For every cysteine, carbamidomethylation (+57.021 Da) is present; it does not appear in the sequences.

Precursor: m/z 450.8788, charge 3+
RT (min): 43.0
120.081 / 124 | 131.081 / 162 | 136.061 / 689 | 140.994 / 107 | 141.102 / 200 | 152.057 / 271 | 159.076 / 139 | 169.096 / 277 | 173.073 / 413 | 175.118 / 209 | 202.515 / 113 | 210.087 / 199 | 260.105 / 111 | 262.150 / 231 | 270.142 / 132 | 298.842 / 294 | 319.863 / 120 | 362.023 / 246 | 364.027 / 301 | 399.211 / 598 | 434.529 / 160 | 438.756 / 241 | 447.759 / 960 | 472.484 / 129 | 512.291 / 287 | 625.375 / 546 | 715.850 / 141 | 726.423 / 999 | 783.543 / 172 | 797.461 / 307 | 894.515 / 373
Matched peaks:
131.08: a2
141.10: PA-CO internal
159.08: b2
169.10: PA internal
175.12: y1
262.15: y2
270.14: PAT internal
399.21: y3
438.76: y8-H2O++
447.76: y8++
512.29: y4
625.38: y5
726.42: y6
797.46: y7
894.52: y8
Candidate peptides:
#1 ASS[Phospho]MPATLLHSR (confidence 70%)
#2 AS[Phospho]SMPATLLHSR (confidence 30%)
Localization is not certain.

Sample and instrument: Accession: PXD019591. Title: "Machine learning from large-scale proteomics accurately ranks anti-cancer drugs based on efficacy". Organism of origin: Homo sapiens. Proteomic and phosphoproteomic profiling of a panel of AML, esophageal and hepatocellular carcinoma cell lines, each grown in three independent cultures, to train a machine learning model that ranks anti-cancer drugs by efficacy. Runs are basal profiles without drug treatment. Conditions of this sample: material: cancer cell line. Digestion was done with trypsin. Spectra were acquired on Q Exactive Plus.